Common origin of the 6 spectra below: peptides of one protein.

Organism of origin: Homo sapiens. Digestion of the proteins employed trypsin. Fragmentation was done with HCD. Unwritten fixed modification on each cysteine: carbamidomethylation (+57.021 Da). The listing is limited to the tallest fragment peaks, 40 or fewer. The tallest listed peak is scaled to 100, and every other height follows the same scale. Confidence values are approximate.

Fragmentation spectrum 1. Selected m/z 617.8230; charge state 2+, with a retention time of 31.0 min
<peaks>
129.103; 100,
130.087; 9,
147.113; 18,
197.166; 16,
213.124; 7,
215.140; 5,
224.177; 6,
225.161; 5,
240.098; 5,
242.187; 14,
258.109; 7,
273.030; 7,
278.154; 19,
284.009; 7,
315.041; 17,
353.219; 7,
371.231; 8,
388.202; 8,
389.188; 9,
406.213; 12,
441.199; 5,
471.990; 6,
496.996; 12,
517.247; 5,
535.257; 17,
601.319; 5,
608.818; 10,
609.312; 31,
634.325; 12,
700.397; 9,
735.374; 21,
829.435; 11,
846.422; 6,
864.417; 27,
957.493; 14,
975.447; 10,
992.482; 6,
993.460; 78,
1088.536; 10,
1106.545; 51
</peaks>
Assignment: KLEQ[Deamidated]TVEQMK (99%)
Fragment assignments: y1-H2O (129.103), y1-NH3 (130.087), y1 (147.113), b2-H2O (224.177), b2-NH3 (225.161), int(EQ-H2O) (240.098), b2 (242.187), int(EQ) (258.109), y2 (278.154), b3-H2O (353.219), b3 (371.231), y3-H2O (388.202), y3-NH3 (389.188), y3 (406.213), y4-H2O (517.247), y4 (535.257), b5 (601.319), precursor-H2O++ (608.818), precursor-NH3++ (609.312), y5 (634.325), b6 (700.397), y6 (735.374), b7 (829.435), y7 (864.417), b8 (957.493), y8-H2O (975.447), y8 (993.460), b9 (1088.536), y9 (1106.545)

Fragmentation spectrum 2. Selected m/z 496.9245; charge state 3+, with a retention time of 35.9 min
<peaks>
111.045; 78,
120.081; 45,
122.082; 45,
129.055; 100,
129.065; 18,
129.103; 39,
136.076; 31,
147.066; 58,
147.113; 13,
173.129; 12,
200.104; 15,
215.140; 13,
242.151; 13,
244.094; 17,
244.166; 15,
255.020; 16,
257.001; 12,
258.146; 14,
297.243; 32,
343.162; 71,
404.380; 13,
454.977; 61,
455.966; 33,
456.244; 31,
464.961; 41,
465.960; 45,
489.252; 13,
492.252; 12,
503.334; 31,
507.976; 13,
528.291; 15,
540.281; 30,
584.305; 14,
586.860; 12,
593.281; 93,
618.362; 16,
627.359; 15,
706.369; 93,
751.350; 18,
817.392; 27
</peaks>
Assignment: VDQLQAQLSTQ[Deamidated]EK (99%)
Fragment assignments: y1-H2O (129.103), y1 (147.113), y2-H2O (258.146), b3 (343.162), b4 (456.244), b5 (584.305), y5 (593.281), y6 (706.369), y7-NH3 (817.392)

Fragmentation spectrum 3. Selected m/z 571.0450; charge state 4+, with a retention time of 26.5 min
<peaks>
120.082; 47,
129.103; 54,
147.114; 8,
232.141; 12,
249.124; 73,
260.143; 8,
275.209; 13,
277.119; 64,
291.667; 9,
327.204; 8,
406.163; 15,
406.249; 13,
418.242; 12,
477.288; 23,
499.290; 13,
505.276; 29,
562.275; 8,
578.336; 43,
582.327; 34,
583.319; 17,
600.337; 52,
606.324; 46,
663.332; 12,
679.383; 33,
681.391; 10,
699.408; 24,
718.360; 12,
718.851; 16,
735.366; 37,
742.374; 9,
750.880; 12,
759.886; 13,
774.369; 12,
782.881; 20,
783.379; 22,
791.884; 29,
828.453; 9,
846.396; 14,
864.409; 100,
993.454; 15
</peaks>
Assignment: KLEQTVEQM[Oxidation]KQNETTAMKK (99%)
Fragment assignments: y1-H2O (129.103), y1 (147.114), int(MK) (260.143), y2 (275.209), b5-H2O++ (291.667), y3 (406.249), y4 (477.288), b4 (499.290), y5 (578.336), b5-H2O (582.327), b5 (600.337), y11++ (663.332), y6 (679.383), b6-H2O (681.391), b6 (699.408), y18+++ (718.360), y12-NH3++ (718.851), y13-CH4SO++ (759.886), y13-H2O++ (782.881), y13-NH3++ (783.379), y13++ (791.884), b7 (828.453)
Probable co-eluting peptide: FEEETSSVGR/2 at m/z 570.76, with y2 (232.141), b2 (277.119), b3 (406.163), y4 (418.242), y5 (505.276), y6 (606.324), y7 (735.366), y8 (864.409), y9 (993.454)

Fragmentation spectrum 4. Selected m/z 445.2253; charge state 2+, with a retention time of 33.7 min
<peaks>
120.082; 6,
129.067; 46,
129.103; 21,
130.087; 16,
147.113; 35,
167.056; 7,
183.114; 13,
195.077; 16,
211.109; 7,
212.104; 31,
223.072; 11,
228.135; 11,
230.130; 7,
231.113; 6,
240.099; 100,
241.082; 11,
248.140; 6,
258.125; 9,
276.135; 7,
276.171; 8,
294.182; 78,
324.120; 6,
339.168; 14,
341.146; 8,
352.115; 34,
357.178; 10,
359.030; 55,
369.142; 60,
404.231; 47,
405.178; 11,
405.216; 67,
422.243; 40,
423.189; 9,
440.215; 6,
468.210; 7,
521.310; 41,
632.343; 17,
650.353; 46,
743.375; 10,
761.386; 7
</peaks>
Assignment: [Gln->pyro-Glu]-QQEVQFK (99%)
Fragment assignments: immonium F (120.082), y1-H2O (129.103), y1-NH3 (130.087), y1 (147.113), a2 (212.104), b2-NH3 (223.072), int(VQ) (228.135), b2 (240.099), int(QF-CO) (248.140), int(QF) (276.135), y2-H2O (276.171), y2 (294.182), int(QEV-H2O) (339.168), a3 (341.146), b3-NH3 (352.115), int(QEV) (357.178), b3 (369.142), y3-H2O (404.231), y3-NH3 (405.216), y3 (422.243), a4 (440.215), b4 (468.210), y4 (521.310), y5-H2O (632.343), y5 (650.353), y6-NH3 (761.386)

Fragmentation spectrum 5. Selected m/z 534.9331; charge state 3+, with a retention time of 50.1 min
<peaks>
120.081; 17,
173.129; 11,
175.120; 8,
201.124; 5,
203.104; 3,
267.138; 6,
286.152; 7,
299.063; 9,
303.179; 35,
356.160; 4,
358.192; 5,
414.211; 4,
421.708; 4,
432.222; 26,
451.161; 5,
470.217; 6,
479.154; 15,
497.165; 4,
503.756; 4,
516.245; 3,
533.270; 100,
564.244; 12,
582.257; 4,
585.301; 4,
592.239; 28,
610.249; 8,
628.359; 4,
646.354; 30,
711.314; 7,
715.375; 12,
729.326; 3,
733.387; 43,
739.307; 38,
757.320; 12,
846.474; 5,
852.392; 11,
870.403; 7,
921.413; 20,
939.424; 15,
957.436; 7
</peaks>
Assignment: EN[Deamidated]DHLFLSLTEQR (99%)
Fragment assignments: immonium F (120.081), int(LS-CO) (173.129), y1 (175.120), int(LS) (201.124), y4++ (267.138), y2-NH3 (286.152), y2 (303.179), y6-H2O++ (358.192), y3-H2O (414.211), y3 (432.222), b8-H2O++ (470.217), b4-H2O (479.154), b4 (497.165), y4-NH3 (516.245), y4 (533.270), a5 (582.257), b5-H2O (592.239), b5 (610.249), y5 (646.354), y6-H2O (715.375), a6 (729.326), y6 (733.387), b6-H2O (739.307), b6 (757.320), y7 (846.474), b7-H2O (852.392), b7 (870.403), b8-H2O (939.424), b8 (957.436)

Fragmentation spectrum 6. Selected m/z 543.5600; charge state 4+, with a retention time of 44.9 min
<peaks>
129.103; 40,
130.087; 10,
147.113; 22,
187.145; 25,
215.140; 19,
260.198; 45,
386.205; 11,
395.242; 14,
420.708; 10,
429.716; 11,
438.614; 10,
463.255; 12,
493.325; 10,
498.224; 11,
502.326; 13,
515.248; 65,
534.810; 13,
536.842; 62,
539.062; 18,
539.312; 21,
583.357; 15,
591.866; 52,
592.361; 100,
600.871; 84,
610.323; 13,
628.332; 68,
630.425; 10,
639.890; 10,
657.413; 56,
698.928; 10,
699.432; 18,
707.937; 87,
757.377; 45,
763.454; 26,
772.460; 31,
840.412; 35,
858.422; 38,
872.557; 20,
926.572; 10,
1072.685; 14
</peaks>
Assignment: KQEELETLQSINKKLELK (90%)
Fragment assignments: y1-H2O (129.103), y1-NH3 (130.087), y1 (147.113), int(TL-CO) (187.145), int(TL) (215.140), y2 (260.198), b3 (386.205), b7-H2O++ (420.708), b7++ (429.716), y11+++ (438.614), y8++ (493.325), b4-NH3 (498.224), y4 (502.326), b4 (515.248), y9++ (536.842), precursor-H2O++++ (539.062), precursor-NH3++++ (539.312), y10-H2O++ (591.866), y10-NH3++ (592.361), y10++ (600.871), b5-H2O (610.323), b5 (628.332), y5 (630.425), y11++ (657.413), y12-H2O++ (698.928), y12++ (707.937), b6 (757.377), y13-H2O++ (763.454), y13++ (772.460), b7-H2O (840.412), b7 (858.422), y7 (872.557), y9 (1072.685)

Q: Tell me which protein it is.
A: Calcium-binding and coiled-coil domain-containing protein 2 (CALCOCO2, Q13137).

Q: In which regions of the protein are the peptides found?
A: QQEVQFK (88-94), KQEELETLQSINKKLELK (180-197), VDQLQAQLSTQEK (230-242), ENDHLFLSLTEQR (264-276), KLEQTVEQMK (281-290), KLEQTVEQMKQNETTAMKK (281-299).

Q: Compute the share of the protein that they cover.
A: Residues covered: 70; residues in the protein: 446; coverage: 16%.